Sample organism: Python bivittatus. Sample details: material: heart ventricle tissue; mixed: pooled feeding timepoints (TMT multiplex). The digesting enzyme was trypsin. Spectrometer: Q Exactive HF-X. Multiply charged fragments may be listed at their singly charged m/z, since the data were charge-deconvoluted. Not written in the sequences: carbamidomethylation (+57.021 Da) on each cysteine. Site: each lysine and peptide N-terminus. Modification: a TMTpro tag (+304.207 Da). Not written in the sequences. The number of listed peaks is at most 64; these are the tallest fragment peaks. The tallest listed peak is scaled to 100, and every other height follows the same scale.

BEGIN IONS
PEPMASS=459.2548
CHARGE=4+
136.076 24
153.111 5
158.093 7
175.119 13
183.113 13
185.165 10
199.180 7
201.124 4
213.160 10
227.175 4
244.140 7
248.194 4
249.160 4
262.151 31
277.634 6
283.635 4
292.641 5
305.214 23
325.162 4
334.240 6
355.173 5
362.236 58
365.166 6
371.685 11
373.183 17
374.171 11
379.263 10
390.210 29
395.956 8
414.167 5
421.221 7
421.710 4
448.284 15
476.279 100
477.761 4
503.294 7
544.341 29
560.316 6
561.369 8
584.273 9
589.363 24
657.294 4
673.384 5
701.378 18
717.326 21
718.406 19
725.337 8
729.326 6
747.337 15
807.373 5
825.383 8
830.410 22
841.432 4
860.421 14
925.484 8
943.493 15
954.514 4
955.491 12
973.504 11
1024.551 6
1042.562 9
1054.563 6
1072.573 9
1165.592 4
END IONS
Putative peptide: GNLEVLLYTIQSR with an aluminium ion in place of three protons (+23.958 Da) (unlocalised)
Match probability: 90%
What each peak is: 476.28 is b2, 362.24 is b1, 262.15 is y2, 390.21 is y3, 136.08 is imm Y, 589.36 is b3, 305.21 is intact tag, 373.18 is y3-NH3, 448.28 is a2, 175.12 is y1, 185.17 is internal-VL-CO, 213.16 is internal-VL, 561.37 is a3, 725.34 is b4-NH3, 244.14 is y2-H2O, 199.18 is internal-LL-CO, 158.09 is y1-NH3, 503.29 is y4, 334.24 is a1, 954.51 is b6, 841.43 is b5, 227.18 is internal-LL